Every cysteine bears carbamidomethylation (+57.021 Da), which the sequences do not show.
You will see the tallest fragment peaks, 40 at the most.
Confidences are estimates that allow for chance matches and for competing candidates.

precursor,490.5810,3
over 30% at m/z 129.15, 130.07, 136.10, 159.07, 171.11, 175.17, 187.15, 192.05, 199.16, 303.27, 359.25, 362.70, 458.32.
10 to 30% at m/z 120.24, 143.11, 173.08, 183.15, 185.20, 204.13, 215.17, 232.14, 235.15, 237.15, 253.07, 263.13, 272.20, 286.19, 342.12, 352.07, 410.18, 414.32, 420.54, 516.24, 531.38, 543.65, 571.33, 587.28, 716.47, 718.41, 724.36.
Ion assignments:
ion	m/z
y1 +R	175.17
y2 +G	232.14
y3 2+ +H	185.20
y4 +F	516.24
y5 +A	587.28
y6 +H	724.36
y6 2+	362.70
y7 2+ +D	420.54
b2 +DA	187.15
b3 +V	286.19
y2-NH3	215.17
a2	159.07
imm(F)	120.24
Peptide: DAVVVFDHAFHGR [99%]
Modified residues: none | Elemental formula: C67H96N20O18 | Theoretical neutral mass: 1468.7211 Da | Precursor mass error: +0.0 ppm | Bonds covered: 9 of 12 | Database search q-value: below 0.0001 | Protein: (S)-3-amino-2-methylpropionate transaminase (gabT, A0R6V5) | Location: 151-163 | Organism: Mycolicibacterium smegmatis | Observed mass: 1468.721 Da | Order not fixed by the main ion series: D1-A2, V4-F6

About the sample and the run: The sample originates from Mycolicibacterium smegmatis. Protease: trypsin. Instrument | Orbitrap Fusion. MS2 resolution: low (0.5 m/z tolerance).